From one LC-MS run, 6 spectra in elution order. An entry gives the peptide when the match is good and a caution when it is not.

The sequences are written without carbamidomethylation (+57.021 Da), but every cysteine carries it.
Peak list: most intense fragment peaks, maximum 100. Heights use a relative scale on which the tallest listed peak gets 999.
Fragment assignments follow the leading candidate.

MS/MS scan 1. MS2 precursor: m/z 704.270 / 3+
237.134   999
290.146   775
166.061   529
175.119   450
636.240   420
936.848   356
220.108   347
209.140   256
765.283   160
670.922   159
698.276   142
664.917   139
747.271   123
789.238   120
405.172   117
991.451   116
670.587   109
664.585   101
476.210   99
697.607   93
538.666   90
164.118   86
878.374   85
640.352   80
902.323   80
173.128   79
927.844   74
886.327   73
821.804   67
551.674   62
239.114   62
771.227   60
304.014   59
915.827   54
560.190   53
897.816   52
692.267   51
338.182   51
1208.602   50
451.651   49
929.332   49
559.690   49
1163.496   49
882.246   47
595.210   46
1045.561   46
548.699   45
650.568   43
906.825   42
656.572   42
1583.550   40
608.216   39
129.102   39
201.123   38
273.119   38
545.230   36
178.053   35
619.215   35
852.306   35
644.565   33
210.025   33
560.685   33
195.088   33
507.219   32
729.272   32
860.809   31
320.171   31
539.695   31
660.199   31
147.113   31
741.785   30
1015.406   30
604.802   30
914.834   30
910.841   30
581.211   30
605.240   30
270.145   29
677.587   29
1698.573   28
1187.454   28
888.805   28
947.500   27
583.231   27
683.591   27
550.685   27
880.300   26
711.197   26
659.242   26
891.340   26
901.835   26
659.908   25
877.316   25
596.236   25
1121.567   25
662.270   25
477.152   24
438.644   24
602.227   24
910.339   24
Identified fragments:
175.119	y(1)+
195.088	internal-HG
209.140	a(2)+
237.134	b(2)+
239.114	internal-HT
273.119	y(2)-NH3+
290.146	y(2)+
320.171	b(3)-H2O+
338.182	b(3)+
405.172	y(3)+
476.210	y(4)+
539.695	b(9)-H2O++
548.699	b(9)++
596.236	b(10)-H2O++
605.240	b(10)++
619.215	y(5)-NH3+
636.240	y(5)+
729.272	b(12)-H2O++
771.227	y(6)-H2O+
789.238	y(6)+
902.323	y(7)+
1015.406	y(8)+
1187.454	y(10)+
Candidate: VHTECCHGDLLECADDR and an aluminium ion in place of three protons (+23.958 Da), position not fixed by the fragments [90%]

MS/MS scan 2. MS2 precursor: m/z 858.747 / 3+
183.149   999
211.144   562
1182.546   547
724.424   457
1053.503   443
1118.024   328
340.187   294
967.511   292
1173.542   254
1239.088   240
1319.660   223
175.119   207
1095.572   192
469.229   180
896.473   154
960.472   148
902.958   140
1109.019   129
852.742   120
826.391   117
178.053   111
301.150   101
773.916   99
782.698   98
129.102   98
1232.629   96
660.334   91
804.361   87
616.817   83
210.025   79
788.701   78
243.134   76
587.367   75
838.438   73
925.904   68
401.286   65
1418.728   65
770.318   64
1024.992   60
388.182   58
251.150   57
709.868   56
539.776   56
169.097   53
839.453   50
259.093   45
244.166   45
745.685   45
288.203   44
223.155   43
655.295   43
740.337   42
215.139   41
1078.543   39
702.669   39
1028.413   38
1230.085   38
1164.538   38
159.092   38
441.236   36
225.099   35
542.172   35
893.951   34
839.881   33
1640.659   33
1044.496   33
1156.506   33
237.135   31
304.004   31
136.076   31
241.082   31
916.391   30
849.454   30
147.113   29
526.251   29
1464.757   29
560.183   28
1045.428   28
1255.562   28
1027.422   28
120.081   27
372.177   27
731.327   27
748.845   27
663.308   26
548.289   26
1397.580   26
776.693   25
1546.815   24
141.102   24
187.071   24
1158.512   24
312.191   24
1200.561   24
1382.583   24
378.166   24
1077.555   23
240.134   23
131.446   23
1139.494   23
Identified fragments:
159.092	imm W
175.119	y(1)+
183.149	a(2)+
187.071	internal-EG
211.144	b(2)+
215.139	internal-LE-CO
225.099	internal-SH
241.082	internal-EE-H2O
243.134	internal-LE
259.093	internal-EE
288.203	y(2)+
312.191	a(3)+
340.187	b(3)+
372.177	internal-LEE
401.286	y(3)+
441.236	a(4)+
469.229	b(4)+
526.251	b(5)+
539.776	y(9)-NH3++
548.289	y(9)++
587.367	y(4)+
616.817	y(10)++
655.295	b(6)+
660.334	y(11)++
709.868	y(12)++
724.424	y(5)+
731.327	b(13)-H2O++
740.337	b(13)++
745.685	y(19)+++
770.318	b(7)+
773.916	y(13)++
788.701	y(20)+++
804.361	b(14)++
826.391	y(21)+++
838.438	y(14)++
839.453	y(6)+
839.881	b(15)++
852.742	parent-H2O+++
893.951	y(15)-H2O++
896.473	y(7)+
902.958	y(15)++
925.904	b(17)++
960.472	y(16)++
967.511	y(8)+
1024.992	y(17)++
1028.413	b(9)+
1044.496	y(18)-H2O++
1053.503	y(18)++
1077.555	y(9)-H2O+
1078.543	y(9)-NH3+
1095.572	y(9)+
1109.019	y(19)-H2O++
1118.024	y(19)++
1156.506	b(10)+
1173.542	y(20)-H2O++
1182.546	y(20)++
1200.561	b(21)++
1230.085	y(21)-H2O++
1232.629	y(10)+
1239.088	y(21)++
1255.562	b(11)+
1319.660	y(11)+
1418.728	y(12)+
1546.815	y(13)+
Candidate: PLEEGEDEEKVSHQAGDHWLIR [99%]

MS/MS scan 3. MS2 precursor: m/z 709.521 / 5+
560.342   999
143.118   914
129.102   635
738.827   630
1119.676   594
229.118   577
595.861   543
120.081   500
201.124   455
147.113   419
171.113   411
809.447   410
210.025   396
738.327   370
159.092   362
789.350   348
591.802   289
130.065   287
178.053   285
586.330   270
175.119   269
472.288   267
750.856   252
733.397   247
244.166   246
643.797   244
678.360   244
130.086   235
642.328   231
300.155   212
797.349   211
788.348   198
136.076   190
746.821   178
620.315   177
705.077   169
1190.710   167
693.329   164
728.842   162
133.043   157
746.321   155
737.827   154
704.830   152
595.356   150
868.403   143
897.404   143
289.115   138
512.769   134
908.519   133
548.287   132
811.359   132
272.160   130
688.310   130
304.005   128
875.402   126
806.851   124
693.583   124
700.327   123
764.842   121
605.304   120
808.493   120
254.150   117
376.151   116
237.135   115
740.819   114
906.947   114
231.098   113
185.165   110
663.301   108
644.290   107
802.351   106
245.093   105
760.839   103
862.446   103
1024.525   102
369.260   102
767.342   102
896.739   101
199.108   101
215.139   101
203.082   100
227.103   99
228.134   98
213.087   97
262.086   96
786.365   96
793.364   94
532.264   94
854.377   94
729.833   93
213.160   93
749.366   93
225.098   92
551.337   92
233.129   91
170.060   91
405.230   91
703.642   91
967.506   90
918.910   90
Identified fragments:
120.081	imm F
133.043	imm C(cam)
143.118	a(2)+
171.113	b(2)+
175.119	y(1)+
228.134	y(4)-NH3++
244.166	a(3)+
254.150	b(3)-H2O+
272.160	b(3)+
472.288	y(4)+
512.769	y(9)++
548.287	y(10)++
586.330	y(5)+
591.802	y(11)++
642.328	y(12)++
733.397	y(6)+
750.856	y(14)++
786.365	y(15)++
789.350	b(8)+
793.364	b(14)++
967.506	y(8)+
1024.525	y(9)+
Candidate: GLTEGLHGFHVHEFGDNTAGCTSAGPHFNPLSR with an aluminium ion in place of three protons (+23.958 Da) (unlocalised) [40%]

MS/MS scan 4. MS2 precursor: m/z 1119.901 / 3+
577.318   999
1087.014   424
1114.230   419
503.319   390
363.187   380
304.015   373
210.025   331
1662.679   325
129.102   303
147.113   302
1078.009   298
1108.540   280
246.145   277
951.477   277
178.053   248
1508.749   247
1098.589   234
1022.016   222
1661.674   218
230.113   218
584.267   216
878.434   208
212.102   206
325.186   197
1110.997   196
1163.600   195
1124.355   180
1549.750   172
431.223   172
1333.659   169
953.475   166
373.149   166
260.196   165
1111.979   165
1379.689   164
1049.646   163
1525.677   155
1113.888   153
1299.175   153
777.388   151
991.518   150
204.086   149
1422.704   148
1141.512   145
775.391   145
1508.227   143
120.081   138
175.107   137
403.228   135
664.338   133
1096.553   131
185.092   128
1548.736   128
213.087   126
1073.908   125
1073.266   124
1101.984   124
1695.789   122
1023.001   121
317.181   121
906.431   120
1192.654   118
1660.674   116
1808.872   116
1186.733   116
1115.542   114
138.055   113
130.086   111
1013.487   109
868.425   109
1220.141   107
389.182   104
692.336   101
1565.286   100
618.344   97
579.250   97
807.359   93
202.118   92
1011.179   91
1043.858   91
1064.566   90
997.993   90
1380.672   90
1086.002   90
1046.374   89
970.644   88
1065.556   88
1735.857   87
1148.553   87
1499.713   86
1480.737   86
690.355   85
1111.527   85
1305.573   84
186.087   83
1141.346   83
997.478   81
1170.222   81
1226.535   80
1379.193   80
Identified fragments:
120.081	imm F
129.102	y(1)-H2O+
130.086	y(1)-NH3+
147.113	y(1)+
202.118	a(2)+
212.102	b(2)-H2O+
213.087	b(2)-NH3+
230.113	b(2)+
260.196	y(2)+
325.186	b(3)-H2O+
503.319	y(5)+
584.267	b(6)-NH3+
618.344	y(6)+
775.391	y(14)++
868.425	y(16)++
951.477	y(9)+
953.475	y(18)++
1013.487	y(19)-NH3++
1022.016	y(19)++
1064.566	y(10)+
1113.888	parent-H2O+++
1114.230	parent-NH3+++
1163.600	y(22)++
1192.654	y(11)+
1220.141	y(23)++
1299.175	y(25)++
1379.193	y(26)++
1379.689	y(26)++ isotope
1422.704	y(27)++
1499.713	y(29)-NH3++
1508.227	y(29)++
1549.750	b(30)++
1735.857	y(16)+
1808.872	b(18)+
Candidate: QTIGNSCGTIGLIHAVAN[Deamidated]NQDKLGFEDGSVLK [90%]; QTIGNSCGTIGLIHAVANN[Deamidated]QDKLGFEDGSVLK [10%]

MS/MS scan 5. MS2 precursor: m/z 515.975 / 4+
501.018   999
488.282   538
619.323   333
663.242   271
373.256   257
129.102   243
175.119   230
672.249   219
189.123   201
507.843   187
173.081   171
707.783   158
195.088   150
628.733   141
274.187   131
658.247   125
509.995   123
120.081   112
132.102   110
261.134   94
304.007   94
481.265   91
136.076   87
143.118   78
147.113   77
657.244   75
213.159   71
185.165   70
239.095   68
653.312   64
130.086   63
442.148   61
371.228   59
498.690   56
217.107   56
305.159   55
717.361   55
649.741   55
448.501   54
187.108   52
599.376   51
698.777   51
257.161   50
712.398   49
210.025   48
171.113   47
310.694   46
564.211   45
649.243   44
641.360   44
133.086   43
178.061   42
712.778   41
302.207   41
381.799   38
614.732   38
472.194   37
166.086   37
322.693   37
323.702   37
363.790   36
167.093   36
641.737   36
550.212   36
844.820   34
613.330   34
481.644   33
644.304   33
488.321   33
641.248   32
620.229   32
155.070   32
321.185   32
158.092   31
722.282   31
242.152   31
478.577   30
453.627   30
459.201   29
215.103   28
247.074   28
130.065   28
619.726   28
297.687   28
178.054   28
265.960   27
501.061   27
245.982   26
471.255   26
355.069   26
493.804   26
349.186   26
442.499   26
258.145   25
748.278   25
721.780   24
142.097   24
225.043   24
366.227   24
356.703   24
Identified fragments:
136.076	imm Y
158.092	y(1)-NH3+
167.093	a(2)+
175.119	y(1)+
195.088	b(2)+
257.161	y(2)-NH3+
274.187	y(2)+
373.256	y(3)+
442.148	b(8)++
459.201	b(4)+
471.255	y(4)-NH3+
488.282	y(4)+
498.690	b(9)++
564.211	b(10)++
619.323	y(5)+
619.726	b(11)-H2O++
620.229	b(11)-H2O++ isotope
628.733	b(11)++
663.242	b(12)-H2O++
672.249	b(12)++
712.778	b(13)-H2O++
721.780	b(13)++
722.282	b(13)++ isotope
844.820	b(15)++
Candidate: GHYTEGAELMESVMDVVR + a calcium ion in place of two protons (+37.947 Da) (site open) [90%]

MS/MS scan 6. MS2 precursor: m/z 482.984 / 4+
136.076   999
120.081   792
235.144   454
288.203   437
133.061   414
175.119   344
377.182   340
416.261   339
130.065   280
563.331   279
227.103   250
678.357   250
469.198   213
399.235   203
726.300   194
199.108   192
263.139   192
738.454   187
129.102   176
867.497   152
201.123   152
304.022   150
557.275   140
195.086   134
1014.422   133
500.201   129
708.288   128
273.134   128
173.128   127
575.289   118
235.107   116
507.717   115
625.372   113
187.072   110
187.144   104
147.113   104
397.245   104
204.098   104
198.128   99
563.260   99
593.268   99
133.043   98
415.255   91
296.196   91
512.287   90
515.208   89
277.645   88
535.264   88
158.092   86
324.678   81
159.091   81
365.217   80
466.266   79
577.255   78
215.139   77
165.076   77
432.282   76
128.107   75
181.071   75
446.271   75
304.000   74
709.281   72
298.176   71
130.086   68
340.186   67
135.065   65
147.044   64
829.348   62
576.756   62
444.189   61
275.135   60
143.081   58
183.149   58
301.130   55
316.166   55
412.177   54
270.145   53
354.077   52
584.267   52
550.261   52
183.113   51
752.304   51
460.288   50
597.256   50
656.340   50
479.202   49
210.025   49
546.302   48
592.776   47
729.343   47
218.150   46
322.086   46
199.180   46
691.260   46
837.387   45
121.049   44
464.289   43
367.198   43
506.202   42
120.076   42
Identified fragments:
120.081	imm F
133.043	imm C(cam)
158.092	y(1)-NH3+
173.128	a(2)+
175.119	y(1)+
183.113	b(2)-H2O+
201.123	b(2)+
288.203	y(2)+
296.196	b(3)-H2O+
298.176	internal-PLS
397.245	b(4)-H2O+
399.235	y(3)-NH3+
415.255	b(4)+
416.261	y(3)+
546.302	y(4)-NH3+
557.275	b(5)-H2O+
563.331	y(4)+
575.289	b(5)+
656.340	b(6)-H2O+
Candidate: VTLTCVAPLSGVDFQLR, carrying an iron(III) ion in place of three protons (+52.911 Da) at an undetermined site [90%]

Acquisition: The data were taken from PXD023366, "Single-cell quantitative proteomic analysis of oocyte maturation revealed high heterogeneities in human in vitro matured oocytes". Source organism: Homo sapiens. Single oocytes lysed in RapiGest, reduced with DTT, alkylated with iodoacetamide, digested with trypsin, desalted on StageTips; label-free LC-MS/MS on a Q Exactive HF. The digest was prepared with trypsin. Instrument: Q Exactive HF; fragmentation: HCD.